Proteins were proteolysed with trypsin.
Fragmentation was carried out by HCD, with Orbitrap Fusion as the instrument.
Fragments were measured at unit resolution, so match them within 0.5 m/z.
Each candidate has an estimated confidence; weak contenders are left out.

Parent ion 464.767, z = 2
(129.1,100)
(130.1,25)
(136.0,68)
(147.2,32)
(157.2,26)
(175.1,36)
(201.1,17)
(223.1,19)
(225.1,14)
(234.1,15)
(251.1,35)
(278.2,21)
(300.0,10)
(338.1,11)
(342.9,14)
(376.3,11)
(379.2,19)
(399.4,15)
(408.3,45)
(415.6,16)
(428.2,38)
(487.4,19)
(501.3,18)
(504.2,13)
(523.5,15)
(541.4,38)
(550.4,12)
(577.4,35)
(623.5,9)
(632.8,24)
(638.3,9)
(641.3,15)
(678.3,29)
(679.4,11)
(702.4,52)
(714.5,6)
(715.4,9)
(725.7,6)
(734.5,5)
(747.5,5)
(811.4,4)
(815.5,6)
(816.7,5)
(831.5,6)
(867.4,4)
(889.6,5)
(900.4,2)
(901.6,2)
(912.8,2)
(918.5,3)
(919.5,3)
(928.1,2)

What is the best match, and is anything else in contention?
- IHSLVTMK	near certain, 99%

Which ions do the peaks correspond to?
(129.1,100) y1-H2O
(130.1,25) ?
(136.0,68) ?
(147.2,32) y1
(157.2,26) ?
(175.1,36) ?
(201.1,17) ?
(223.1,19) a2
(225.1,14) ?
(234.1,15) ?
(251.1,35) b2
(278.2,21) y2
(300.0,10) ?
(338.1,11) b3
(342.9,14) ?
(376.3,11) ?
(379.2,19) y3
(399.4,15) y7-H2O++
(408.3,45) y7++
(415.6,16) ?
(428.2,38) ?
(487.4,19) ?
(501.3,18) ?
(504.2,13) ?
(523.5,15) ?
(541.4,38) ?
(550.4,12) b5
(577.4,35) ?
(623.5,9) ?
(632.8,24) ?
(638.3,9) ?
(641.3,15) ?
(678.3,29) y6
(679.4,11) y6 isotope
(702.4,52) ?
(714.5,6) ?
(715.4,9) ?
(725.7,6) ?
(734.5,5) ?
(747.5,5) ?
(811.4,4) ?
(815.5,6) y7
(816.7,5) ?
(831.5,6) ?
(867.4,4) ?
(889.6,5) ?
(900.4,2) ?
(901.6,2) ?
(912.8,2) ?
(918.5,3) ?
(919.5,3) ?
(928.1,2) ?

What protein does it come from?
Regulator of G-protein signaling 12 (Rgs12, Q8CGE9), residues 267 to 274.